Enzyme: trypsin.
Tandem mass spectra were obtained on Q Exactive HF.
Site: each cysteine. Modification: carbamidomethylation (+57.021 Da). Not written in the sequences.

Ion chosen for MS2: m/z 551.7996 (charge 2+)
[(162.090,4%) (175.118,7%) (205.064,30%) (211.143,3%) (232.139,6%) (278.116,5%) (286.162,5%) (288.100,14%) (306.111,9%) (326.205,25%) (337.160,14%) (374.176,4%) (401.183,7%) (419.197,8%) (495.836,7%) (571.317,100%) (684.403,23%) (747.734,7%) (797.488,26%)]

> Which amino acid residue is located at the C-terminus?
It is arginine (R).

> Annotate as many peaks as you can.
175.118: y1 +R | 232.139: y2 +G | 571.317: y5 +PIE | 286.162: y5(2+) | 684.403: y6 +I | 797.488: y7 +L | 205.064: b2 +M(ox)G | 306.111: b3 +T | 419.197: b4 +L | 288.100: b3-H2O | 401.183: b4-H2O | 278.116: a3 | 211.143: IP internal

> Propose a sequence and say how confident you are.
{"M(ox)GTLIPIEGR": "confident, 99%"}